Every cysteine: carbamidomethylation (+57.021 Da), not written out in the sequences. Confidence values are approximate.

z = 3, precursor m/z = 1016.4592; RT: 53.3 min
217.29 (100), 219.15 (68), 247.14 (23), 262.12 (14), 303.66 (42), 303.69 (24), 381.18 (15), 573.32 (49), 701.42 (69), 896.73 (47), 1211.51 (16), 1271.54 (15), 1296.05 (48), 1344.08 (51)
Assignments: {"y5": 573.32, "y6": 701.42, "y19²⁺": 1211.51, "y22²⁺": 1344.08, "b2": 247.14, "a2": 219.15, "internal FN": 262.12, "internal PPAD": 381.18}
Proposed peptide: VFNPPADYNEDDYYQREDDKPETVK (60%)

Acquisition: The sample material stems from Streptococcus mutans serotype C. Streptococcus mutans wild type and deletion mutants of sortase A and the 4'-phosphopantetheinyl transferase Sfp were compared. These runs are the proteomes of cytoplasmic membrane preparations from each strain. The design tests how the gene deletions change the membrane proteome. Conditions of this sample: material: cytoplasmic membrane; medium: Terleckyj defined medium; genotype: wild type. The proteins had been digested by trypsin. Source instrument: Q Exactive HF.